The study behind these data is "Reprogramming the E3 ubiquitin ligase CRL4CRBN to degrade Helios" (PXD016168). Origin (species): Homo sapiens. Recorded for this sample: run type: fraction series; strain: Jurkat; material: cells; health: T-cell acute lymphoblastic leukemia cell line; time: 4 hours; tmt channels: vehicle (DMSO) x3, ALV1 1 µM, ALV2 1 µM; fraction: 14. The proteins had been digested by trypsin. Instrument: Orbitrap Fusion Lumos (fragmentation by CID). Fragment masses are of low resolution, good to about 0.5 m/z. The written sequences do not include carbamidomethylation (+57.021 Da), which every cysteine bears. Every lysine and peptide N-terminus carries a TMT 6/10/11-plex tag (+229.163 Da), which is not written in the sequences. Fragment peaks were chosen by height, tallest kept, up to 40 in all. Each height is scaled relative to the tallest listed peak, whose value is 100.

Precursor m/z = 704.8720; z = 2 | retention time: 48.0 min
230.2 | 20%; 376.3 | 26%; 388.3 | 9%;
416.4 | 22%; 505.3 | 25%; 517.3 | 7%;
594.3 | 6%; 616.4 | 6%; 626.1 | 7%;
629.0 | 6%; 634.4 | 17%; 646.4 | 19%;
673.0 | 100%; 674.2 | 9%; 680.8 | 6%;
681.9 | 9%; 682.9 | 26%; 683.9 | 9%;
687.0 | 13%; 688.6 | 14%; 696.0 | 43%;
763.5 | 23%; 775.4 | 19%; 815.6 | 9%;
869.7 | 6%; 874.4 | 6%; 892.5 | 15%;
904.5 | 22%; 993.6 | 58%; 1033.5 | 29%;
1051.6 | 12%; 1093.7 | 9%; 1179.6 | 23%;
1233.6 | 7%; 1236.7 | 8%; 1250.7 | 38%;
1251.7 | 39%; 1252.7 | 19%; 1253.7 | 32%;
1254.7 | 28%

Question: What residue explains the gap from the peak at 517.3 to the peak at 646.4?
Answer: Gap 129.1: glutamate (E), residue mass 129.0.

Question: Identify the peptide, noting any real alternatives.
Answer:
* WTEEEEK (0.99)

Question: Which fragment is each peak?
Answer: 376.3 [y1], 388.3 [a1], 416.4 [b1], 505.3 [y2], 517.3 [b2], 616.4 [y3-H2O], 634.4 [y3], 646.4 [b3], 696.0 [parent-H2O++], 763.5 [y4], 775.4 [b4], 874.4 [y5-H2O], 892.5 [y5], 904.5 [b5], 993.6 [y6], 1033.5 [b6]

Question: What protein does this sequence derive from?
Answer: Cyclin-D-binding Myb-like transcription factor 1 (DMTF1, Q9Y222), residues 276 to 282.

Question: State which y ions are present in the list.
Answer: y1, y2, y3, y4, y5 and y6.

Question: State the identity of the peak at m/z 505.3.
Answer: The peak at m/z 505.3 comes from y2, that is, the last 2 residues (EK), charge 1+.